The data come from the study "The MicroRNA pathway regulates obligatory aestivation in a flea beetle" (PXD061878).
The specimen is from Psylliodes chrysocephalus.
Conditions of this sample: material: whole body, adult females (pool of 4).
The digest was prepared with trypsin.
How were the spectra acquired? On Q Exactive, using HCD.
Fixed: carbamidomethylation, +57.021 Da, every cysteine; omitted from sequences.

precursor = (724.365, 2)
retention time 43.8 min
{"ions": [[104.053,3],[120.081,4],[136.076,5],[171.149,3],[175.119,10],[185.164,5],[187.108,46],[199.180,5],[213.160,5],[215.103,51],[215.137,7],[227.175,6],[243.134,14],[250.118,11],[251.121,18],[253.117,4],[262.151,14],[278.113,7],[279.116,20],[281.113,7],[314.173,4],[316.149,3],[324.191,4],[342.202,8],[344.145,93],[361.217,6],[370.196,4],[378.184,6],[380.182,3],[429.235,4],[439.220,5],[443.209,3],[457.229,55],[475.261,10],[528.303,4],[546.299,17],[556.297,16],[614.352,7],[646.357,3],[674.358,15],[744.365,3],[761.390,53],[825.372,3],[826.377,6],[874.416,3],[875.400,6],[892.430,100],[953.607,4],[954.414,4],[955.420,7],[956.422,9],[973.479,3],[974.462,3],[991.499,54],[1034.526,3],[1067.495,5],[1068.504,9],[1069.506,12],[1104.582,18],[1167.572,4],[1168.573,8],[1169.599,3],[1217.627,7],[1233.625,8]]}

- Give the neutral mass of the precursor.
  With 1.00728 as the proton mass, (m/z − 1.00728) × 2 = 1446.715 Da.

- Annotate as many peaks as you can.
  y1 +R 175.12
y2 +S 262.15
y3 +V 361.22
y4 +N 475.26
y5 +A 546.30
y6 +Q 674.36
y7 +S 761.39
y8 +M 892.43
y9 +V 991.50
y10 +L 1104.58
y11 +E 1233.63
b2 +DV 215.10
b3 +E 344.15
b4 +L 457.23
b5 +V 556.30
y7-NH3 744.37
y8-H2O 874.42
y8-NH3 875.40
b4-H2O 439.22
b10-H2O 1069.51
b11-H2O 1168.57
a2 187.11
a3 316.15
a4 429.24
a5 528.30
int(LV-CO) 185.16
int(LV) 213.16
int(EL-CO) 215.14
int(EL) 243.13
int(VEL-H2O) 324.19
int(VEL) 342.20
imm M 104.05

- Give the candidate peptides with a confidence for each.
  DVELVMSQANVSR [secure, 99%]

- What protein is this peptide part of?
  NAC-A/B domain-containing protein (PSYICH_LOCUS14894, A0A9P0D4W3), residues 179 to 191.

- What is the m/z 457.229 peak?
  Peak m/z 457.229 -> b4: the first 4 residues (DVEL), charge 1+.